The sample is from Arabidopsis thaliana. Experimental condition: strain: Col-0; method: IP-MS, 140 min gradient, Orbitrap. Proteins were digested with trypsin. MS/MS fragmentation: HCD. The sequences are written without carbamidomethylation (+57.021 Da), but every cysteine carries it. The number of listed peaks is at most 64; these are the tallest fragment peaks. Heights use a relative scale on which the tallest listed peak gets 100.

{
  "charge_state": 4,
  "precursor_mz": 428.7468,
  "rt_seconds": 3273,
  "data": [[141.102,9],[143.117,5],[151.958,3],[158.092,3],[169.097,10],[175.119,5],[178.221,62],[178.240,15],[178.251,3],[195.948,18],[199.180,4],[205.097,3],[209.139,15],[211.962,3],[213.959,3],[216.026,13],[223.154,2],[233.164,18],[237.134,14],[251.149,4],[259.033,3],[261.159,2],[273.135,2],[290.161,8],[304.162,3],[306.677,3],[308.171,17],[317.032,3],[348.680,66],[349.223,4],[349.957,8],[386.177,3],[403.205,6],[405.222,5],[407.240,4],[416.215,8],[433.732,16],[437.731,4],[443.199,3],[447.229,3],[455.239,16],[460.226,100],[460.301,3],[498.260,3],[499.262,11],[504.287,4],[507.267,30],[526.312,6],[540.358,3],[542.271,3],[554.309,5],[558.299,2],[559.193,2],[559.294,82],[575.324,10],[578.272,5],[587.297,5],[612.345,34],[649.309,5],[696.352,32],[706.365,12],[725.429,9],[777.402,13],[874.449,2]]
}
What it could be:
1. LLRNDILPAMASNRK - highly likely
Calculated monoisotopic mass: 1710.9563 Da
Precursor mass error: +1.0 ppm
Explained intensity: 13%
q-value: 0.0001
Order not shown by the fragments: L1-D5, S12-K15
Ion assignments: [(504.287, "y4"), (575.324, "y5"), (706.365, "y6"), (777.402, "y7"), (874.449, "y8"), (437.731, "y8²⁺"), (612.345, "b5"), (306.677, "b5²⁺"), (725.429, "b6"), (558.299, "y5-NH3"), (199.180, "a2")]